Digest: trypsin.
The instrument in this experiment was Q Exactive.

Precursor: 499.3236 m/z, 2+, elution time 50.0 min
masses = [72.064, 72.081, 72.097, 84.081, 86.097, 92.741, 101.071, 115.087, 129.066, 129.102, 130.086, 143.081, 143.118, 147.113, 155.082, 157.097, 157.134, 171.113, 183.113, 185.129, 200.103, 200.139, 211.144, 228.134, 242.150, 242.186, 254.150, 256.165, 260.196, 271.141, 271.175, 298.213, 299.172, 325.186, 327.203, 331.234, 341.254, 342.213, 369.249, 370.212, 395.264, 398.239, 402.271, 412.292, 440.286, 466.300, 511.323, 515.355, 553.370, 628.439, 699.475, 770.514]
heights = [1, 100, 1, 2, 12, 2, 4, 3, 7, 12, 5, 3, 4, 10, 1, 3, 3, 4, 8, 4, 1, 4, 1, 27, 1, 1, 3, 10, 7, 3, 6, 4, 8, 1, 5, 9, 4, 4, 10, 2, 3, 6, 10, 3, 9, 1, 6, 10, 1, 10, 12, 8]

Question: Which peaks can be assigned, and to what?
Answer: 147.113 -> y1, 260.196 -> y2, 331.234 -> y3, 402.271 -> y4, 515.355 -> y5, 628.439 -> y6, 699.475 -> y7, 770.514 -> y8, 129.066 -> b2, 228.134 -> b3, 299.172 -> b4, 370.212 -> b5, 129.102 -> y1-H2O, 130.086 -> y1-NH3, 242.186 -> y2-H2O, 101.071 -> a2, 200.139 -> a3, 271.175 -> a4, 342.213 -> a5, 115.087 -> int. AA-CO, 143.081 -> int. AA, 143.118 -> int. VA-CO, 157.097 -> int. GV, 157.134 -> int. AL-CO, 171.113 -> int. VA, 185.129 -> int. AL, 242.150 -> int. VAA, 256.165 -> int. AAL, 298.213 -> int. ALL, 369.249 -> int. AALL, 72.081 -> imm V, 84.081 -> imm K-NH3, 86.097 -> imm L/I

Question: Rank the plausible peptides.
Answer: AGVAALLAALK (prob. 0.99)